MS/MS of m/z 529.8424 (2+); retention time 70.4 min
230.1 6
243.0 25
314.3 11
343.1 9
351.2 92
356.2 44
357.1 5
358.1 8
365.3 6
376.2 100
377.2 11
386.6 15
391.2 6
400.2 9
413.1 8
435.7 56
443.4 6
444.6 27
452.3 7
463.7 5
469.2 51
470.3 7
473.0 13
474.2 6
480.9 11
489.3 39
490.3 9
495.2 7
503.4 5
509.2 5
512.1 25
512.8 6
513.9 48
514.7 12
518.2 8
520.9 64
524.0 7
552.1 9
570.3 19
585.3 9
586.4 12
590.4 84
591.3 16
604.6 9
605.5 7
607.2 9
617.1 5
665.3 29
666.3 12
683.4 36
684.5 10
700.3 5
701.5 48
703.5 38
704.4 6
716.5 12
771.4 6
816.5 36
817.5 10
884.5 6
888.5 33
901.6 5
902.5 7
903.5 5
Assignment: NQLLTLK[TMT6plex]
Chance of being right: 99%
Other possibilities: none
Modifications: a TMT 6/10/11-plex tag on K7
Molecular formula: C45[13C]4H88N11[15N]O13
Calculated mass: 1057.6698 Da
Error: +0.4 ppm
Backbone bonds with an ion: 6 of 6
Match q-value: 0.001
Peak assignments: b2 (243.0), b3 (356.2), b3 M+1 (357.1), y1 (376.2), y1 M+1 (377.2), b4-NH3 (452.3), b4 (469.2), b4 M+1 (470.3), y6++ (473.0), y2 (489.3), y2 M+1 (490.3), prec-H2O++ (520.9), b5 (570.3), y3 (590.4), y3 M+1 (591.3), b6-H2O (665.3), b6 (683.4), b6 M+1 (684.5), y4 (703.5), y4 M+1 (704.4), y5 (816.5), y5 M+1 (817.5)

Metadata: Organism(s): Homo sapiens. Live SH-SY5Y cells treated with probe (5 µM) ± competitor (25 µM) 30 min; lysis, CuAAC click to biotin-azide, MeOH/CHCl3 precipitation, reduction/alkylation, streptavidin enrichment, on-bead trypsin digestion, TMT labelling, fractionation; Orbitrap Fusion Lumos. Protein cleavage by trypsin. The instrument in this experiment was Orbitrap Fusion Lumos; ions were fragmented by CID. MS2 resolution: low (0.5 m/z tolerance).